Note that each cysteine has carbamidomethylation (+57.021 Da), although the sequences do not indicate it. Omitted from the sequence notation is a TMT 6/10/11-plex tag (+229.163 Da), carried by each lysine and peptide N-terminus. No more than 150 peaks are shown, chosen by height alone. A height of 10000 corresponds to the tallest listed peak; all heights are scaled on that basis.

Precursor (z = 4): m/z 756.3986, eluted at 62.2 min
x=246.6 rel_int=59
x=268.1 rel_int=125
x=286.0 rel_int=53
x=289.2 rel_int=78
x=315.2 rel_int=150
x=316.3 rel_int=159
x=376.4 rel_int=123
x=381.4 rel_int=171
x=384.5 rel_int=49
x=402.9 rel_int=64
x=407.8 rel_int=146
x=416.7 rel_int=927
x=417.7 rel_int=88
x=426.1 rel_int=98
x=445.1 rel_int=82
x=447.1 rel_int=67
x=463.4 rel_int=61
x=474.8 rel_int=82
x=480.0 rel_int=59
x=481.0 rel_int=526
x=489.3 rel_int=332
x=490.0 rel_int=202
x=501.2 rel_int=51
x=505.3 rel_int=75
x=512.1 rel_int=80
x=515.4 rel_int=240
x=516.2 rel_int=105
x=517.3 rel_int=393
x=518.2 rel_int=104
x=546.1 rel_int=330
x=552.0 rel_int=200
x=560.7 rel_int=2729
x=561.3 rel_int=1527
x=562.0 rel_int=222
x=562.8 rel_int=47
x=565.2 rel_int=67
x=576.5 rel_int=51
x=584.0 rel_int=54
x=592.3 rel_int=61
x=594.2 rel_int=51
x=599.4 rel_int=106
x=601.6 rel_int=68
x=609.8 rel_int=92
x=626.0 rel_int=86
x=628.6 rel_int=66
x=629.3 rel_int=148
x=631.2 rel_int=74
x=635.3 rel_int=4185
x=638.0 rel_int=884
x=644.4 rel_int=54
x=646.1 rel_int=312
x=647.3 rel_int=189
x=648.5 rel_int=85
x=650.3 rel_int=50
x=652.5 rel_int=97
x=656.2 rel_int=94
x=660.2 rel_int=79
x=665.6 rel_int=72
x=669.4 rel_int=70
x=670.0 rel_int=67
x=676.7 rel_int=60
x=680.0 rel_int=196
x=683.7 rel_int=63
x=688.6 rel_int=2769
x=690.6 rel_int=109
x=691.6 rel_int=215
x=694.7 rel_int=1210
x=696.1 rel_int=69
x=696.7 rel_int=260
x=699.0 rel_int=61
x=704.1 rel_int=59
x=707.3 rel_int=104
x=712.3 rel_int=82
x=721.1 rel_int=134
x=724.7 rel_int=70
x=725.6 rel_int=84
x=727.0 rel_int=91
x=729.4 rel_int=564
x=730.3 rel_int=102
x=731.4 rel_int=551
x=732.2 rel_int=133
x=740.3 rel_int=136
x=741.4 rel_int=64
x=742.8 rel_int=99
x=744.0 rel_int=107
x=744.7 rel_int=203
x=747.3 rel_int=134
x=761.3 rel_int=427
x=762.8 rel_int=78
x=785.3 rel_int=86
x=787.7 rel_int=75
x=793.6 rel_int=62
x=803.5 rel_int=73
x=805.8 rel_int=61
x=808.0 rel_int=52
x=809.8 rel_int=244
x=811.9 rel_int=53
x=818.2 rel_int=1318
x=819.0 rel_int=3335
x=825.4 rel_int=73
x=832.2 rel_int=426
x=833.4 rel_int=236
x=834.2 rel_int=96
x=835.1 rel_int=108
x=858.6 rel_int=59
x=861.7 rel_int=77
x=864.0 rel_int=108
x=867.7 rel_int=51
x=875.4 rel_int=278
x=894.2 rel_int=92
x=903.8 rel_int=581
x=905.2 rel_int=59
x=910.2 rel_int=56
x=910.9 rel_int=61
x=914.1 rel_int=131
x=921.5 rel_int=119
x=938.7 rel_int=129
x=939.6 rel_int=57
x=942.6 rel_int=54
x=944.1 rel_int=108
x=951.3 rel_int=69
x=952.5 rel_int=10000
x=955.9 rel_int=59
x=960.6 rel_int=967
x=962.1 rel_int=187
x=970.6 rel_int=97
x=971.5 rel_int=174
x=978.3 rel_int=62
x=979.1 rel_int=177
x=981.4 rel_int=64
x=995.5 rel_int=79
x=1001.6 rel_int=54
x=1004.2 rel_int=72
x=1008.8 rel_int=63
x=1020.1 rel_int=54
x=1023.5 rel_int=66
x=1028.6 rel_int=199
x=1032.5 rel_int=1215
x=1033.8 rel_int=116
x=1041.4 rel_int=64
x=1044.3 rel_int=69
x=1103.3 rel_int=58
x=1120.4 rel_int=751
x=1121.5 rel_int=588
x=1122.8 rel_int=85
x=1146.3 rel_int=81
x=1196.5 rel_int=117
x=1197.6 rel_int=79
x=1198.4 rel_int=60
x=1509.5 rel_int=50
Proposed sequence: SSIEDAQCPGLPDLIEENHVVNK
Assignment confidence: 99%
Other candidates: -
Molecular formula: C124[13C]8H214N32[15N]2O44S | Calculated mass: 3021.5483 Da | Precursor error: +5.6 ppm | Share of listed intensity explained: 62% | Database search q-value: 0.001 | Protein match: Disks large-associated protein 5 (DLGAP5, Q15398) | Location: 689-711 | Precursor neutral mass: 3021.565 Da | Residues the ladder does not order: S1-I3, P9-G10, P12-K23
Ions assigned: y15²⁺ 952.5 | y15³⁺ 635.3 | y16³⁺ or y4 688.6 | b8²⁺ 560.7 | y12²⁺ 818.2 | y16²⁺ 1032.5 | b11²⁺ 694.7 | b7 960.6 | b6²⁺ 416.7 | b10²⁺ 638.0 | b8 1120.4 | b8 isotope 1121.5 | b5 761.3 | b6 832.2 | b3 517.3 | a3 489.3 | y12³⁺ 546.1 | b4 646.1 | y13²⁺ 875.4 | b6 isotope 833.4 | b3 isotope 518.2

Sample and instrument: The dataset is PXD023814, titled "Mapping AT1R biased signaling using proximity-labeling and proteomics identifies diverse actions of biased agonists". Organism: Homo sapiens. Sample conditions: material: cells (streptavidin-enriched proximity-labeled proteins); genotype: doxycycline-inducible AT1R-APEX overexpression; extract: biotin-streptavidin enrichment; method: TMT multiplexed labeling, Orbitrap. Proteins were cut into peptides with trypsin. Fragmentation | CID. Fragment masses are of low resolution, good to about 0.5 m/z.